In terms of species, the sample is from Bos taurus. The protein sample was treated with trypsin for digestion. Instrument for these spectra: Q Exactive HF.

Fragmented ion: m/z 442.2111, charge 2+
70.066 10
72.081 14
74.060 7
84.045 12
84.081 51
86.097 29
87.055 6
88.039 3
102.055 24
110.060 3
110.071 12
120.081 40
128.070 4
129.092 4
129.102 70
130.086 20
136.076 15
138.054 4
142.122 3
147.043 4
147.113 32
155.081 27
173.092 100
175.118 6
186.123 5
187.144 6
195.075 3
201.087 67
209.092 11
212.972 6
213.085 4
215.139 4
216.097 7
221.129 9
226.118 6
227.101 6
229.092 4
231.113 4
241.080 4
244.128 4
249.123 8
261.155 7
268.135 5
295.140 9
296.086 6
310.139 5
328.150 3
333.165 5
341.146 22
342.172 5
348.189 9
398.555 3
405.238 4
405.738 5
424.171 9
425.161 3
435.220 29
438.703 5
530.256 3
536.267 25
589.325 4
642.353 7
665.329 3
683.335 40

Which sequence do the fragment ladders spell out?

The neutral mass is 882.408 Da for the 2+ precursor at m/z 442.2111.

We read the y series from the C-terminus, starting from water plus a proton (19.018):
y1 147.113: +128.095 = K
y2 261.155: +114.042 = N
y3 348.189: +87.034 = S
y4 435.220: +87.031 = S
y5 536.267: +101.047 = T
y6 683.335: +147.068 = F
The whole peptide (MH+) lies 200.08 above the last y ion, matching a gap consistent with A + E

Partial sequence: [200.08]FTSSNK.

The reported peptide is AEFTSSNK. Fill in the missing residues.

AE accounts for the 200.08 gap (calc. 200.080).
Its calculated mass is 882.408 Da, and the precursor gives 882.408.

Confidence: 99%
Peak assignments:
74.06: T immonium
84.05: E-H2O immonium
84.08: K-NH3 immonium
87.06: N immonium
102.06: E immonium
120.08: F immonium
129.10: y1-H2O+
130.09: y1-NH3+
147.11: y1+
173.09: a2+
201.09: b2+
221.13: int FT-CO
231.11: int FT-H2O
244.13: y2-NH3+
249.12: int FT
261.16: y2+
333.17: y6-H2O++
342.17: y6++
348.19: y3+
435.22: y4+
536.27: y5+
665.33: y6-H2O+
683.34: y6+